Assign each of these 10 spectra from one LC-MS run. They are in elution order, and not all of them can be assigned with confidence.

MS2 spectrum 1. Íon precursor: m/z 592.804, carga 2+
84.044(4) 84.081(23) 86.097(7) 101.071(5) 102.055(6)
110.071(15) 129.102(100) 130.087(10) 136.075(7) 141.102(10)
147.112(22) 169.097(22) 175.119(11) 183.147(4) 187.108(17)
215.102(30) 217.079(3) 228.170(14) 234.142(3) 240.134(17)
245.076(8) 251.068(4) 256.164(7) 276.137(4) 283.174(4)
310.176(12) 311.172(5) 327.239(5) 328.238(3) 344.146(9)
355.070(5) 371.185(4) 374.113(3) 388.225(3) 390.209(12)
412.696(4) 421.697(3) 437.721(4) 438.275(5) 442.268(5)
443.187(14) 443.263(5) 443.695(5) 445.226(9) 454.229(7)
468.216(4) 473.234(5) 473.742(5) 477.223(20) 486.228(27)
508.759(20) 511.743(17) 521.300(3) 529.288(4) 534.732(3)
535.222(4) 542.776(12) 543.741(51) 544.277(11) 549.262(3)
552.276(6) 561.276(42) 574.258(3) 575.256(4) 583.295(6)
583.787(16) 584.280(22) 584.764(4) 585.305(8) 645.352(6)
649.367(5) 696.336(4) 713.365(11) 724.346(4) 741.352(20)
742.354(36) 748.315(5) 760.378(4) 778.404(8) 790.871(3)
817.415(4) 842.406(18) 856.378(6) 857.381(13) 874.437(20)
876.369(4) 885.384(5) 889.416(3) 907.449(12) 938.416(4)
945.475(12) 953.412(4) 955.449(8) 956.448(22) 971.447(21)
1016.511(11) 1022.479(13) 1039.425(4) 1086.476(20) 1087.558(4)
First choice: PAAAGGDKEAAAR (very high, 99%)
Elemental formula: C48H81N17O18; Protein: Neurabin-2 (PPP1R9B, Q96SB3)
Ion assignments:
175.119 → y_1
817.415 → y_8
874.437 → y_9
437.721 → y_9^2+
945.475 → y_10
1016.511 → y_11
508.759 → y_11^2+
544.277 → y_12^2+
169.097 → b_2
240.134 → b_3
311.172 → b_4
141.102 → a_2
283.174 → a_4
84.044 → imm. E-H2O
84.081 → imm. K-NH3
102.055 → imm. E

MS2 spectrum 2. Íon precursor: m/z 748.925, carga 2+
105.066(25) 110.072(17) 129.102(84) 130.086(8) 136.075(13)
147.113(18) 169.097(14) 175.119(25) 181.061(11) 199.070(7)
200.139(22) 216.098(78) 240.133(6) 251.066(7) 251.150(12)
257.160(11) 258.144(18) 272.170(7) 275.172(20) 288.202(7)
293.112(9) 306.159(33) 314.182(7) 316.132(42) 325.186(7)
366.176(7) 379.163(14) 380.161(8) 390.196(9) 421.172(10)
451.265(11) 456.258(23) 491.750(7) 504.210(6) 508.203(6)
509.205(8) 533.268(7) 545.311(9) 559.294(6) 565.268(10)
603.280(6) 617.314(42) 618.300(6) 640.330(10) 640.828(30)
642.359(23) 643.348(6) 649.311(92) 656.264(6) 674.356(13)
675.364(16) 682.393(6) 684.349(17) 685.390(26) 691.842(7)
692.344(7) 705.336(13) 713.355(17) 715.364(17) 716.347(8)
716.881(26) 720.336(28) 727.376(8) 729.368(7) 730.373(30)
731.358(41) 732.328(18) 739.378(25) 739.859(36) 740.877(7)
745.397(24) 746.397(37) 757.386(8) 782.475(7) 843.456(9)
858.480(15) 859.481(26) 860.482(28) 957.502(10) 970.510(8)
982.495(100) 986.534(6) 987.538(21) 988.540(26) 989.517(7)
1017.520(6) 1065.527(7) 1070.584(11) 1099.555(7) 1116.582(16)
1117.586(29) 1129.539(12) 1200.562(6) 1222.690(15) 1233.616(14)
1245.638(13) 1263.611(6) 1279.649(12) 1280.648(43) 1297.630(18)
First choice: AKNILNKPEVN(deam)QK (high, 90%)
Elemental formula: C65H113N19O21; Protein: Kinesin-like protein KIF11 (KIF11, P52732)
Ion assignments:
147.113 → y_1
275.172 → y_2
390.196 → y_3
618.300 → y_5
715.364 → y_6
843.456 → y_7
957.502 → y_8
1070.584 → y_9
200.139 → b_2
314.182 → b_3
782.475 → b_7
1222.690 → b_11
129.102 → y_1-H2O
130.086 → y_1-NH3
257.160 → y_2-H2O
258.144 → y_2-NH3

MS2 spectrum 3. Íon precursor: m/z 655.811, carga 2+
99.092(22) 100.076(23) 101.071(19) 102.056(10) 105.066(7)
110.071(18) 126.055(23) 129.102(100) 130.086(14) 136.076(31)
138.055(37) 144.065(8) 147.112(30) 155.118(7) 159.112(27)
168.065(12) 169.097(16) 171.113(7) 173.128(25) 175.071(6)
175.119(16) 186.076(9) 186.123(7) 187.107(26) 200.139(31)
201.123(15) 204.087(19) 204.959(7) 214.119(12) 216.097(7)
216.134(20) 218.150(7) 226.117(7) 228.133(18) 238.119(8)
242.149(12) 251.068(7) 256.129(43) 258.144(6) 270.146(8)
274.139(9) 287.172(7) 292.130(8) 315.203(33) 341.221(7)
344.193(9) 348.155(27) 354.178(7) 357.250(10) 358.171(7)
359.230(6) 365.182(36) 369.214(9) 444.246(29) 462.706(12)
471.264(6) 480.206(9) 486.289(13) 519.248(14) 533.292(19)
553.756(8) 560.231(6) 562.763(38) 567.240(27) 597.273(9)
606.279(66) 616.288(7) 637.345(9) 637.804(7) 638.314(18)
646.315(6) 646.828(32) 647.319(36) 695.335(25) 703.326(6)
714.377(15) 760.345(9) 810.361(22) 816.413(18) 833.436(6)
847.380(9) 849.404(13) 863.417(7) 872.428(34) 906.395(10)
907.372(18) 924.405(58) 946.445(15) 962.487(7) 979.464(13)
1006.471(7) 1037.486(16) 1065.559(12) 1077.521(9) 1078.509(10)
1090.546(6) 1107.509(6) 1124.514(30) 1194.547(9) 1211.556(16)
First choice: VSSINDKSDW(diox)K (high, 90%)
Elemental formula: C55H87N15O22; Protein: Unconventional myosin-Ic (MYO1C, O00159)
Ion assignments:
147.112 → y_1
365.182 → y_2
480.206 → y_3
567.240 → y_4
695.335 → y_5
810.361 → y_6
924.405 → y_7
462.706 → y_7^2+
1037.486 → y_8
519.248 → y_8^2+
1124.514 → y_9
562.763 → y_9^2+
1211.556 → y_10
606.279 → y_10^2+
187.107 → b_2
274.139 → b_3
616.288 → b_6
946.445 → b_9
129.102 → y_1-H2O
130.086 → y_1-NH3
348.155 → y_2-NH3
906.395 → y_7-H2O
907.372 → y_7-NH3
553.756 → y_9-H2O^2+
597.273 → y_10-H2O^2+
169.097 → b_2-H2O
256.129 → b_3-H2O
369.214 → b_4-H2O
159.112 → a_2
358.171 → NDK internal

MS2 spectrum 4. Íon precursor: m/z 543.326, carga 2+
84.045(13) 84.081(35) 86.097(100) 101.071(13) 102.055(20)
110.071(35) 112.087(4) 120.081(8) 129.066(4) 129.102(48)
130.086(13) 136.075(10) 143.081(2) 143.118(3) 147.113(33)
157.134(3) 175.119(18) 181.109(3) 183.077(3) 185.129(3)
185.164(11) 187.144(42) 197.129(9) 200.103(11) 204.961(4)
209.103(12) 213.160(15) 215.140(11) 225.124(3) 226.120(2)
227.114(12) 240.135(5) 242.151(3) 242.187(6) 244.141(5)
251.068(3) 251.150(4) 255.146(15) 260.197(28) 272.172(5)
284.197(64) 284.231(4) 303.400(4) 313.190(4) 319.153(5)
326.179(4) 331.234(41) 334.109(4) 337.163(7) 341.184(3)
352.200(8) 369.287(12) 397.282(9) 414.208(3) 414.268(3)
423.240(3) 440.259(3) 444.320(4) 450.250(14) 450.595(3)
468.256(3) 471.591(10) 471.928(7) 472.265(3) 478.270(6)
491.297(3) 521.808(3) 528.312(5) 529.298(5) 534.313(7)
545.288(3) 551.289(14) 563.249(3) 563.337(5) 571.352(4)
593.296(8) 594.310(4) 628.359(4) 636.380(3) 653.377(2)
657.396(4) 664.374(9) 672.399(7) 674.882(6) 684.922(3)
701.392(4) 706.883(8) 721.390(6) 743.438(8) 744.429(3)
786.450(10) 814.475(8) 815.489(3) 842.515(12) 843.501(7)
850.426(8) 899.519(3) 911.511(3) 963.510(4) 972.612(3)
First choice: SRVATVSLPR (high, 90%)
Elemental formula: C46H84N16O14; Protein: Trypsin (P00761)
Ion assignments:
175.119 → y_1
272.172 → y_2
571.352 → y_5
672.399 → y_6
743.438 → y_7
842.515 → y_8
244.141 → b_2
701.392 → b_7
814.475 → b_8
255.146 → y_2-NH3
491.297 → y_9-NH3^2+
227.114 → b_2-NH3
326.179 → b_3-NH3
534.313 → prec-H2O^2+
86.097 → imm. L/I
112.087 → imm. R-NH3

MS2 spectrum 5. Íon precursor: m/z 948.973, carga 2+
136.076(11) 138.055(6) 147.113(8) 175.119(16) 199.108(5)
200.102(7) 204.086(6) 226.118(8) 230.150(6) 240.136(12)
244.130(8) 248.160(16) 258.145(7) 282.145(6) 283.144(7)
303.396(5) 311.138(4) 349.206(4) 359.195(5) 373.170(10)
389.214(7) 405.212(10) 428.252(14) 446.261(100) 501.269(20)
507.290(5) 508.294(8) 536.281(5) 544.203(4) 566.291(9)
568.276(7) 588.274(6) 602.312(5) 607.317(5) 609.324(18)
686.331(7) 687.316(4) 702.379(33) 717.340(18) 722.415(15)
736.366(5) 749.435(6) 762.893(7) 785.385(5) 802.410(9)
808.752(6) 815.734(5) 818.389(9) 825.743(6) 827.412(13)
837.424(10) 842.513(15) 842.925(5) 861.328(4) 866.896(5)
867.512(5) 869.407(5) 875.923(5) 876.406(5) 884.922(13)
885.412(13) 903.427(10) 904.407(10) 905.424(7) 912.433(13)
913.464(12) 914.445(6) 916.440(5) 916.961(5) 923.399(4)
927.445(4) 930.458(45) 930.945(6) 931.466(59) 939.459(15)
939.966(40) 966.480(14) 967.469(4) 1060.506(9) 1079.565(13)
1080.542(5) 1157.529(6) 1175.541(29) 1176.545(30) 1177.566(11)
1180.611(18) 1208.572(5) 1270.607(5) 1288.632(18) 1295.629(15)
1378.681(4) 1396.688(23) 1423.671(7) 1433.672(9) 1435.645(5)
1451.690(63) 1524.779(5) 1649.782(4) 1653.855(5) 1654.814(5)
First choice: none found

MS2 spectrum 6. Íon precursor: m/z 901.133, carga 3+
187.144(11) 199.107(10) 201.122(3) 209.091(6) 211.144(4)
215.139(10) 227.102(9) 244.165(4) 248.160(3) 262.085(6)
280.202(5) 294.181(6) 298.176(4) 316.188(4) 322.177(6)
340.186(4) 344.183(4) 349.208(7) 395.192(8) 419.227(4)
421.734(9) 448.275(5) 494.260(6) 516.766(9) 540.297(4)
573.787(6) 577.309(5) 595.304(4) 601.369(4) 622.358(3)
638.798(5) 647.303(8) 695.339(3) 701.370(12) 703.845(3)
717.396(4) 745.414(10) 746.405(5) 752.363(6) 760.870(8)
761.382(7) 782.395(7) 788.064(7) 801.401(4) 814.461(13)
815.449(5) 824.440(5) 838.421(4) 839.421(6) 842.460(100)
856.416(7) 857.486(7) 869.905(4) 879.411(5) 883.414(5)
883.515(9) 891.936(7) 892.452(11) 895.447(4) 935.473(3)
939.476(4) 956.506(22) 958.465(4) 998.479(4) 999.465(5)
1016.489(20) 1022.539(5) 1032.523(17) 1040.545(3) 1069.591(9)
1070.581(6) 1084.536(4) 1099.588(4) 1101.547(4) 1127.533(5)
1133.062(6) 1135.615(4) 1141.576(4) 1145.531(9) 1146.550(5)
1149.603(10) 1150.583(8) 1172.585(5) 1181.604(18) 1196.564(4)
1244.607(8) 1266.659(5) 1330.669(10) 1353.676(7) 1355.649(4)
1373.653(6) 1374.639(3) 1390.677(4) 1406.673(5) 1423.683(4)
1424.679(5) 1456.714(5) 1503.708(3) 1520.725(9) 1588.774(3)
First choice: EPLPPIQQHIW(diox)NM(ox)LNPPAEVTTK (high, 90%)
Elemental formula: C121H189N31O37S; Protein: X-ray repair cross-complementing protein 5 (XRCC5, P13010)
Ion assignments:
248.160 → y_2
349.208 → y_3
448.275 → y_4
577.309 → y_5
745.414 → y_7
842.460 → y_8
421.734 → y_8^2+
956.506 → y_9
1069.591 → y_10
1330.669 → y_12
1084.536 → y_18^2+
1133.062 → y_19^2+
1181.604 → y_20^2+
788.064 → y_20^3+
227.102 → b_2
340.186 → b_3
1040.545 → b_9
1127.533 → b_19^2+
824.440 → y_8-H2O
939.476 → y_9-NH3
1266.659 → y_12-CH4SO
1149.603 → y_20-CH4SO^2+
1172.585 → y_20-H2O^2+
209.091 → b_2-H2O
322.177 → b_3-H2O
419.227 → b_4-H2O
1022.539 → b_9-H2O
1135.615 → b_10-H2O
1353.676 → b_11-H2O
199.107 → a_2
895.447 → prec-NH3^3+
201.122 → VT internal
211.144 → PL internal
262.085 → NM(ox) internal
395.192 → PPAE internal
494.260 → PPAEV internal
595.304 → PPAEVT internal
701.370 → PPIQQH internal

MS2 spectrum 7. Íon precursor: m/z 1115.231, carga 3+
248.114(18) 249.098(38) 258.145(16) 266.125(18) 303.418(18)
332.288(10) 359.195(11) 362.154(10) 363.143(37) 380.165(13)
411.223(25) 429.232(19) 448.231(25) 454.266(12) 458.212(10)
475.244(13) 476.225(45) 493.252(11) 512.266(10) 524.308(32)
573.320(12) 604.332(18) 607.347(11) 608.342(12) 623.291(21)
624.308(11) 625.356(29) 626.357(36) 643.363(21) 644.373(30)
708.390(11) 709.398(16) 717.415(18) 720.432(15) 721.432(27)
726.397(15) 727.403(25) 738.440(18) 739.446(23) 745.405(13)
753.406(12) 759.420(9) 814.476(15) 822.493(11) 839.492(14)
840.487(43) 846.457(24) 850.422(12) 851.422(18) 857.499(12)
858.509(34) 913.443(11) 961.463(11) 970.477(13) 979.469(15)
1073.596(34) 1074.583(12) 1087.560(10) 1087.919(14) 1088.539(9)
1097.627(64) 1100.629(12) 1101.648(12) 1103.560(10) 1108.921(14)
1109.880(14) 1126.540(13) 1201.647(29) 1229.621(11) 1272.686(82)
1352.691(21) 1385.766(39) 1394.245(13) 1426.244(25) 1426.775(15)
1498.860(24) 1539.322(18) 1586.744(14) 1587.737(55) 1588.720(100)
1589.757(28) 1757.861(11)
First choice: QHNIFLDQM(ox)TIDEDKLIAQNLELNETIK selected as M+1 (low, 50%); or QHNIFLDQ(deam)M(ox)TIDEDKLIAQNLELNETIK (very low, 30%); or anything else (very low, 20%)
The extra dalton could be deamidation or an isotope peak.
Ion assignments (top candidate):
604.332 → y_5
717.415 → y_6
846.457 → y_7
1073.596 → y_9
1201.647 → y_10
1272.686 → y_11
1385.766 → y_12
1498.860 → y_13
266.125 → b_2
380.165 → b_3
493.252 → b_4
753.406 → b_6
979.469 → b_16^2+
1229.621 → y_21-NH3^2+
248.114 → b_2-H2O
249.098 → b_2-NH3
362.154 → b_3-H2O
363.143 → b_3-NH3
475.244 → b_4-H2O
476.225 → b_4-NH3
623.291 → b_5-NH3
850.422 → b_7-H2O
970.477 → b_16-H2O^2+
512.266 → HNIF internal
851.422 → b_7-H2O iso1

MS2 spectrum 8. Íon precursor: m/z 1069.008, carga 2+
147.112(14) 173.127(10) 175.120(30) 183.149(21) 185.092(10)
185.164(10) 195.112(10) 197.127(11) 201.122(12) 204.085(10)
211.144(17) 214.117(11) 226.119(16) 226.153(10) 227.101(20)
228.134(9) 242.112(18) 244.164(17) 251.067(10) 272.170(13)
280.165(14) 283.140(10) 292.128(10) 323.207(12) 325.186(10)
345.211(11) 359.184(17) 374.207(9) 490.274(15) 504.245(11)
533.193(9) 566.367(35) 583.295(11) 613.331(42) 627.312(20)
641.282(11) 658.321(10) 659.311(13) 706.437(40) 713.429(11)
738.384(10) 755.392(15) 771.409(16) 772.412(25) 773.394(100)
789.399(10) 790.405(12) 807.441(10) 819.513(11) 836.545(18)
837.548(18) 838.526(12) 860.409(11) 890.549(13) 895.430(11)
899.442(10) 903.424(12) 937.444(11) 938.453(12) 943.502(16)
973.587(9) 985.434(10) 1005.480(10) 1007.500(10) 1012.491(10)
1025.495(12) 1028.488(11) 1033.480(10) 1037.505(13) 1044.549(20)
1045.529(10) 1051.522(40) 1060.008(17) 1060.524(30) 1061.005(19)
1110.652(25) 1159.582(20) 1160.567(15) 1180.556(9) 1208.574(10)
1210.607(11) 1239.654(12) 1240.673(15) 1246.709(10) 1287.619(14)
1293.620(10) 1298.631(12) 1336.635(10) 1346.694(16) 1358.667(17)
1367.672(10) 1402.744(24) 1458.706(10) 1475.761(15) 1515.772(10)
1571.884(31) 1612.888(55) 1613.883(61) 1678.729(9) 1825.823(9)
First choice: GVGVFGDM(ox)AQDTGIPADIW(ox)R (low, 40%); or anything else (low, 60%)
Ion assignments:
175.120 → y_1
490.274 → y_3
773.394 → y_6
943.502 → y_8
1044.549 → y_9
1159.582 → y_10
1287.619 → y_11
1358.667 → y_12
214.117 → b_3
359.184 → y_2-H2O
658.321 → y_5-H2O
659.311 → y_5-NH3
755.392 → y_6-H2O
1060.008 → prec-H2O^2+

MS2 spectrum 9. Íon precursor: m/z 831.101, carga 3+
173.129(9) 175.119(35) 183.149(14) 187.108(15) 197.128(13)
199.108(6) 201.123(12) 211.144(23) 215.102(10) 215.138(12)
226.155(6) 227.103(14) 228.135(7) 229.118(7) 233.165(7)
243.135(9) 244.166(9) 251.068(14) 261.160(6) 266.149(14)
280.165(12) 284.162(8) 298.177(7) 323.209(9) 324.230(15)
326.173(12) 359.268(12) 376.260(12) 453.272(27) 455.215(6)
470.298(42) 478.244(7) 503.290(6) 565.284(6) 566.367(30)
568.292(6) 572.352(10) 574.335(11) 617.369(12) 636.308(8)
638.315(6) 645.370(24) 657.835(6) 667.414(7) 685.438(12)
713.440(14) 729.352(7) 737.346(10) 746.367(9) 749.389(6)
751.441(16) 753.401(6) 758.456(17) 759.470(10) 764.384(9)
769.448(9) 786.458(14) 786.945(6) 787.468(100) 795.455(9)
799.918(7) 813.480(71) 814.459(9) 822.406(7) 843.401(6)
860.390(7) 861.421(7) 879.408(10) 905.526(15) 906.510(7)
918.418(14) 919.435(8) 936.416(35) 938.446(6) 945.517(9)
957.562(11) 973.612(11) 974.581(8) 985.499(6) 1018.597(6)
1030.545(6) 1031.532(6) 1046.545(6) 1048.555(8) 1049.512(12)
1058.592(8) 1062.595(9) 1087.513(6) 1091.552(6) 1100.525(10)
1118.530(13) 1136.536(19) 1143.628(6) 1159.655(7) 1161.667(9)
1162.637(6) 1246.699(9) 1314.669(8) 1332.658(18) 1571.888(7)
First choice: N(deam)GTLNIKQDDPFELFIAATNIR (moderate, 70%); or NGTLN(deam)IKQDDPFELFIAATNIR (very low, 15%); or anything else (very low, 15%)
The peaks do not settle the modification site.
Protein: RNA cytidine acetyltransferase (NAT10, Q9H0A0)
Ion assignments (top candidate):
175.119 → y_1
503.290 → y_4
574.335 → y_5
645.370 → y_6
758.456 → y_7
905.526 → y_8
453.272 → y_8^2+
1018.597 → y_9
985.499 → b_9
1100.525 → b_10
737.346 → b_13^2+

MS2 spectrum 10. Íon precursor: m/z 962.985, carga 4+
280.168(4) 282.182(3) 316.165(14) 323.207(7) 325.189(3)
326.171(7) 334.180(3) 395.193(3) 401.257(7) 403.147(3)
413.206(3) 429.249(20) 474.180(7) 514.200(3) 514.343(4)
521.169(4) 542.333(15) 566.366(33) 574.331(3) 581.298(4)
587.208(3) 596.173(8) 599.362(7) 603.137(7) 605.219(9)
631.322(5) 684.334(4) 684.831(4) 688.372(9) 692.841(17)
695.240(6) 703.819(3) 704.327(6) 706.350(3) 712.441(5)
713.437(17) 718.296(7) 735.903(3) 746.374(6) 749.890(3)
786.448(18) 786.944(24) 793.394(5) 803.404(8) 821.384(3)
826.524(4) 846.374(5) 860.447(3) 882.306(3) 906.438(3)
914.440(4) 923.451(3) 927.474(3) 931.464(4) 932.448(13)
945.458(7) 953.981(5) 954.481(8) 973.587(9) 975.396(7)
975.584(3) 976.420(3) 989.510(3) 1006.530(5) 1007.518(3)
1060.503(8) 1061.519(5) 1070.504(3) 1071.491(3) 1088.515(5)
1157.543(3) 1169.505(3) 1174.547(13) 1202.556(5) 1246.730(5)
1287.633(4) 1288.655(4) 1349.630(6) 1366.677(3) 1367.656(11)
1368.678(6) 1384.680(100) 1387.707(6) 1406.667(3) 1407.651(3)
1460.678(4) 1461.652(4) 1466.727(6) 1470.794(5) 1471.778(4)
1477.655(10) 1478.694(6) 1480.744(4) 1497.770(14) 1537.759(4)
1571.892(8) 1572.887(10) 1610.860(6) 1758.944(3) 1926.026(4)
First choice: N(deam)SEAAMLQELNFGAYLGLPAFLLPLNQEDNTNLAR (high, 95%)
Elemental formula: C171H266N44O55S; Protein: Protein arginine N-methyltransferase 5 (PRMT5, O14744)
Ion assignments:
574.331 → y_5
688.372 → y_6
803.404 → y_7
932.448 → y_8
1060.503 → y_9
1174.547 → y_10
1287.633 → y_11
1384.680 → y_12
692.841 → y_12^2+
1497.770 → y_13
1610.860 → y_14
1926.026 → y_17
403.147 → b_4
474.180 → b_5
605.219 → b_6
718.296 → b_7
846.374 → b_8
975.396 → b_9
1202.556 → b_11
1349.630 → b_12
1477.655 → b_14
914.440 → y_8-H2O
1366.677 → y_12-H2O
1367.656 → y_12-NH3
684.334 → y_12-NH3^2+
1480.744 → y_13-NH3
587.208 → b_6-H2O
282.182 → LPA internal
316.165 → PAF internal
325.189 → PLN internal
429.249 → LPAF internal
542.333 → PAFLL internal
684.831 → y_12-NH3^2+ iso1

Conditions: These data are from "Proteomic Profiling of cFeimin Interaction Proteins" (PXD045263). Taxon: Homo sapiens. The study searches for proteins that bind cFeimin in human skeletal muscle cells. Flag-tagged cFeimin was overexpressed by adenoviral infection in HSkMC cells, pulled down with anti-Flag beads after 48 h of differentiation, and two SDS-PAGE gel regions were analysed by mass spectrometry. Adenoviral overexpression of Flag-cFeimin in HSkMC, 48 h differentiation, anti-DYKDDDK agarose pull-down, Coomassie SDS-PAGE, gel regions 50-75 kDa and 75-150 kDa excised for in-gel digestion and LC-MS/MS on Orbitrap Fusion. The sample: strain: HSkMC; material: skeletal muscle cells; genotype: overexpression of Flag-tagged cFeimin; treatment: adenoviral infection; bait Flag-cFeimin; time: 48 h differentiation; extract: anti-Flag (DYKDDDK) agarose pull-down; fraction: gel region 75-150 kDa. Digestion protease: trypsin. These are HCD spectra acquired on Orbitrap Fusion.